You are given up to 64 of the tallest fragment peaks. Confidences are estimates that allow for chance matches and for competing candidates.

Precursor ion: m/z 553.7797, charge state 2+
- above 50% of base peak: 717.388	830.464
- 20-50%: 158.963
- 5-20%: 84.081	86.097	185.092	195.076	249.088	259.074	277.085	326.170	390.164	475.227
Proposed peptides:
1. M[Oxidation]ELSTRPEK, 0.90
Modifications: oxidation on M1
Elemental formula: C45H79N13O17S
Theoretical neutral mass: 1105.5438 Da
Mass error: +1.0 ppm
Bonds covered: 2 of 8
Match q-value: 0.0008
Stretches of unproven order: M1-E2, S4-K9
Annotated peaks:
- imm K-NH3, 84.081
- imm L/I, 86.097
- a2+, 249.088
- b2-H2O+, 259.074
- b2+, 277.085
- b3-CH4SO+, 326.170
- b3+, 390.164
- y6+, 717.388
- y7+, 830.464

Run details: Taxonomy: Saccharomyces cerevisiae. Conditions of this sample: material: whole cell lysate, affinity pulldown eluate; medium: YPD; time: mid-exponential phase. For digestion, trypsin was used. MS used: Q Exactive.